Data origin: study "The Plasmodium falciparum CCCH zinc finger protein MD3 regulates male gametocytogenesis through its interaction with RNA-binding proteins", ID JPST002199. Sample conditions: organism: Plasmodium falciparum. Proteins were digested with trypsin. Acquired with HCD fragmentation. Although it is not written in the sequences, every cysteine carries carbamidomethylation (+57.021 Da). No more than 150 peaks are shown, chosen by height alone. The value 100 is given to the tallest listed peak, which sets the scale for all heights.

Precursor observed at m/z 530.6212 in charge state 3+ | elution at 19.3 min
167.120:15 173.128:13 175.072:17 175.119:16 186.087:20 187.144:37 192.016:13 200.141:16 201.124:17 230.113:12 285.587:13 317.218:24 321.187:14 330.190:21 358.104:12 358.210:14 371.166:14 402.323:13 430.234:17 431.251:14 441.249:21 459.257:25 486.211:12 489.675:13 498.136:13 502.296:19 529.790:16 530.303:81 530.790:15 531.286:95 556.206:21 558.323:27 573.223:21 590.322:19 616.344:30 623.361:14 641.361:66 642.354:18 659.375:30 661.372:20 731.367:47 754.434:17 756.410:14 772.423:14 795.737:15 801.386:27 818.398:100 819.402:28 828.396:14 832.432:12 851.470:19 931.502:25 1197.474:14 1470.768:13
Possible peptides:
  KTQTVTISDNANAVK (confident)
Formula: C66H116N20O25
Share of listed intensity explained: 44%
Neutral mass: 1588.842 Da
Order not fixed by the main ion series: K1-Q3, A11-N12, A13-K15
Marked peaks: y8 (818.398), b6-H2O (641.361), y7 (731.367), b6 (659.375), y6 (616.344), y8 isotope (819.402), b5 (558.323), b4 (459.257), y3 (317.218), b6++ (330.190), b4-H2O (441.249), internal-NA (186.087), y5 (502.296), b6-NH3 (642.354), internal-TV (201.124), b3 (358.210), internal-NANA (371.166), b6-H2O++ (321.187), internal-TV-CO (173.128), internal-TQ (230.113)